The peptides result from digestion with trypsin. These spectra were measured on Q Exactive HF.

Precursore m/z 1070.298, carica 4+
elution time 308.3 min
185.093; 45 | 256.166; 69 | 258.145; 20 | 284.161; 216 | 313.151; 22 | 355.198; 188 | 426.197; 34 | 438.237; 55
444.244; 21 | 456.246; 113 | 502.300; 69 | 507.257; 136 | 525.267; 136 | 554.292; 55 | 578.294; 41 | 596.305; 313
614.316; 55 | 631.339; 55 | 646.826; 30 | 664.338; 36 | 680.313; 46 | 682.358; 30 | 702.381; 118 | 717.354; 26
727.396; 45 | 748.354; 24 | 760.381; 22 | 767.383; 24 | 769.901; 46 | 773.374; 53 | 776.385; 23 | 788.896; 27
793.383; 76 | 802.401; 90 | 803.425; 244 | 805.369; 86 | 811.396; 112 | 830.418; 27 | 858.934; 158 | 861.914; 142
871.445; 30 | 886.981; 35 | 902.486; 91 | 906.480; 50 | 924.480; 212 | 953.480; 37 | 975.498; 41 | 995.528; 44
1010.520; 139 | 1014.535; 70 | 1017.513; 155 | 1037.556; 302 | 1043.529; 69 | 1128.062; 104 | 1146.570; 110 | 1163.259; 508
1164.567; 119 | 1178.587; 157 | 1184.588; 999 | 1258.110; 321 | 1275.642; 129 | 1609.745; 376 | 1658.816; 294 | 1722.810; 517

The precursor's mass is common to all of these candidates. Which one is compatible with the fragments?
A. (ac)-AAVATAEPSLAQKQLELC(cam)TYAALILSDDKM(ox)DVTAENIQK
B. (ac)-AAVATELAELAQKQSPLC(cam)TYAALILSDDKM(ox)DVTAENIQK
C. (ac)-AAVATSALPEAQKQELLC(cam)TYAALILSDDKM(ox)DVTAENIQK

Best fit: C

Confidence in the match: 0.99
Ions assigned:
b2: 185.093
a3: 256.166
y2-NH3: 258.145
b3: 284.161
b4: 355.198
int PEAQ: 426.197
b5-H2O: 438.237
b5: 456.246
y4: 502.300
b6-H2O: 525.267
int PEAQK: 554.292
b7-H2O: 596.305
b7: 614.316
y5: 631.339
y11^2+: 646.826
y6: 702.381
b8: 727.396
b15-H2O^2+: 760.381
y14-CH4SO^2+: 773.374
y7: 803.425
y14^2+: 805.369
y15^2+: 861.914
y8: 902.486
b10: 953.480
y18^2+: 1010.520
y9: 1017.513
y10: 1164.567
y31^3+: 1184.588
y22^2+: 1258.110
y11-NH3: 1275.642
y14: 1609.745
y15-CH4SO: 1658.816
y15: 1722.810